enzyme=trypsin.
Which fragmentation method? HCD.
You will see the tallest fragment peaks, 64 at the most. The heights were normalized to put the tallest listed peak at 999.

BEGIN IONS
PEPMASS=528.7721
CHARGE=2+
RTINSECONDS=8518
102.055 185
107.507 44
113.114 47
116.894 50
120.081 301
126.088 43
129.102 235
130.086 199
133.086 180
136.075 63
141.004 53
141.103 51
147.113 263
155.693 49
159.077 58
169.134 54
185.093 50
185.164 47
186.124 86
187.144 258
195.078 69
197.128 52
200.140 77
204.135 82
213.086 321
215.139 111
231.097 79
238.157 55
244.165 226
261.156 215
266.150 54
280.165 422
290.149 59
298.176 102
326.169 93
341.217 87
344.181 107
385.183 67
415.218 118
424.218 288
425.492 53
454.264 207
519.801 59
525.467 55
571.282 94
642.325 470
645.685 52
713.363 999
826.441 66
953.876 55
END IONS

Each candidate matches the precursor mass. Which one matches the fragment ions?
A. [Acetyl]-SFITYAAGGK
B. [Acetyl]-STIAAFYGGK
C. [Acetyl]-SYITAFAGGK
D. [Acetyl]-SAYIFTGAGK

The peptide is [Acetyl]-STIAAFYGGK (B). b and y ions matched in the spectrum: 3 for A, 11 for B, 3 for C and 2 for D.

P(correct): 0.99
Assignments: 102.055 is a1, 120.081 is imm(F), 129.102 is y1-H2O, 130.086 is y1-NH3, 136.075 is imm(Y), 147.113 is y1, 186.124 is y2-H2O, 187.144 is int TI-CO, 197.128 is int TI-H2O, 204.135 is y2, 213.086 is b2-H2O, 215.139 is int TI, 231.097 is b2, 261.156 is y3, 290.149 is int AAF, 326.169 is b3-H2O, 344.181 is b3, 415.218 is b4, 424.218 is y4, 571.282 is y5, 642.325 is y6, 713.363 is y7, 826.441 is y8